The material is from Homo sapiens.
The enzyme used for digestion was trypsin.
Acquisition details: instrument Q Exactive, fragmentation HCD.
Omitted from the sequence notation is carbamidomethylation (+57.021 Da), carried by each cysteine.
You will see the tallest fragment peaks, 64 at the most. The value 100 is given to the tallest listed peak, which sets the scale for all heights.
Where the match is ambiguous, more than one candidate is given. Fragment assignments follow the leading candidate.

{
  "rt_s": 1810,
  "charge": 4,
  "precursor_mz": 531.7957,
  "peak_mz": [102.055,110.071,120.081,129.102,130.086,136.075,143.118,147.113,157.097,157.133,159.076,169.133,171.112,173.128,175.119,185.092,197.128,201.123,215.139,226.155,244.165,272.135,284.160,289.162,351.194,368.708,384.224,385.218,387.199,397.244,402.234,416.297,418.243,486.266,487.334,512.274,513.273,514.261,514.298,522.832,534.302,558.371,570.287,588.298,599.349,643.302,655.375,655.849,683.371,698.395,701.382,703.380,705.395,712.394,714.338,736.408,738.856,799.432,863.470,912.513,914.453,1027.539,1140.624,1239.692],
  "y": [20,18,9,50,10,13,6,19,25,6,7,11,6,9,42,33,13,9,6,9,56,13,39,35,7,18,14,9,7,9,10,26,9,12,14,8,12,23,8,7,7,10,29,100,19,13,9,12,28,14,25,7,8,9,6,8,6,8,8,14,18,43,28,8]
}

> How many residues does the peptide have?
Length: 21 residues.

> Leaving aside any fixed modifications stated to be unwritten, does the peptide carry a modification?
Nope.

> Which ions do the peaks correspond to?
147.113,y1+
244.165,y2+
402.234,y4+
588.298,y6+
701.382,y7+
351.194,y7++
185.092,b2+
284.160,b3+
397.244,b4+
512.274,b5+
655.849,b13++
712.394,b14++
129.102,y1-H2O+
130.086,y1-NH3+
226.155,y2-H2O+
384.224,y4-H2O+
570.287,y6-H2O+
683.371,y7-H2O+
703.380,b14-H2O++
157.097,a2+
143.118,internal GI-CO
159.076,internal TG
169.133,internal PV-CO
171.112,internal GI
197.128,internal PV
102.055,imm(E)

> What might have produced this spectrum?
1. SPVLDTKPKETGGILGEGTPK - 99%

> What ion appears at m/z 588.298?
The ion y6+ accounts for m/z 588.298: the last 6 residues (GEGTPK), charge 1+.